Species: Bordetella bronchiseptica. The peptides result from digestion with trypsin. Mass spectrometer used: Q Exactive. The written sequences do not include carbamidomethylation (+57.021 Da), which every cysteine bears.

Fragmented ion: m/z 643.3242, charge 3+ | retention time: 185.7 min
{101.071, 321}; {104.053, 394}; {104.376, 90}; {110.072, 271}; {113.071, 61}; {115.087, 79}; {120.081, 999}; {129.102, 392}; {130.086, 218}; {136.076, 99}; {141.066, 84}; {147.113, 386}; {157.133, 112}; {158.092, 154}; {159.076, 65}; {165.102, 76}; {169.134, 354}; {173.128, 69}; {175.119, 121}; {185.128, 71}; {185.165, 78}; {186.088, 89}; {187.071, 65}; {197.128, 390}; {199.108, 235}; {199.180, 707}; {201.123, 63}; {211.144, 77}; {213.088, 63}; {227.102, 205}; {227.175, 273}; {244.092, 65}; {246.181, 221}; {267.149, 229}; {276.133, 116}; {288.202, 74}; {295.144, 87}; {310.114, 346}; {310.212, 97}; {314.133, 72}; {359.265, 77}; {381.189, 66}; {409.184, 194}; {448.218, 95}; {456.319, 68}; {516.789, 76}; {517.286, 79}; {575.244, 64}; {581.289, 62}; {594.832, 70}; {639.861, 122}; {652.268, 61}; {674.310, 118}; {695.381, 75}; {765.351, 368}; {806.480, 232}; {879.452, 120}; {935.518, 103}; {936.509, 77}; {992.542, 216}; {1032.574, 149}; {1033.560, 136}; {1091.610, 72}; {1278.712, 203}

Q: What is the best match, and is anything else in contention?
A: GDHVIDAGMPESFNVLVK
Match confidence: 0.99
Other candidates: none found

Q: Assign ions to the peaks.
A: 147.113: y1, 246.181: y2, 359.265: y3, 806.480: y7, 935.518: y8, 1032.574: y9, 516.789: y9(2+), 310.114: b3, 409.184: b4, 765.351: b8, 129.102: y1-H2O, 130.086: y1-NH3, 381.189: a4, 244.092: int DAG, 314.133: int PES, 448.218: int SFNV, 575.244: int PESFN, 674.310: int PESFNV, 104.053: imm(M), 110.072: imm(H), 120.081: imm(F), 517.286: y9(2+) M+1